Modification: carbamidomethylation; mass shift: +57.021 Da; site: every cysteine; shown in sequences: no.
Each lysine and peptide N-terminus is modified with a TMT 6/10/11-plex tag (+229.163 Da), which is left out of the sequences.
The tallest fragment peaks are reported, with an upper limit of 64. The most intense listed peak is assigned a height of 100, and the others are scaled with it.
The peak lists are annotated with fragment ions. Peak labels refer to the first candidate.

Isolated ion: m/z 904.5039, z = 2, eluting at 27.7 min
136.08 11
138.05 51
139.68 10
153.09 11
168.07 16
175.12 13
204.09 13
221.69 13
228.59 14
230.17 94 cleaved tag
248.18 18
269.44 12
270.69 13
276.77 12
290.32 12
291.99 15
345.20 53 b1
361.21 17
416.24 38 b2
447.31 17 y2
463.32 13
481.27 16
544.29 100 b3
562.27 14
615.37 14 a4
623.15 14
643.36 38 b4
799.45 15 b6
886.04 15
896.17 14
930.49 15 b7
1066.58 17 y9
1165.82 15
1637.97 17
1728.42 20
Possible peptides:
#1 DAQVVGMTTTGAAK [0.99]
Formula: C71[13C]8H136N18[15N]2O25S; Explained intensity: 51%; Bonds covered: 8 of 13; Observed mass: 1806.993 Da; Order taken from the database: T8-A12, A13-K14

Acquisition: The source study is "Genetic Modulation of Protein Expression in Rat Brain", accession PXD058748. The sample originates from Rattus norvegicus. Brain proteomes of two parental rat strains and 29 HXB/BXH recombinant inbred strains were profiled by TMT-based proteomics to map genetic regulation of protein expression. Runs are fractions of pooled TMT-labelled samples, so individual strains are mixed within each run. The sample: material: whole brain. Protein cleavage by trypsin. Spectra were acquired by HCD fragmentation; the instrument was Orbitrap Fusion.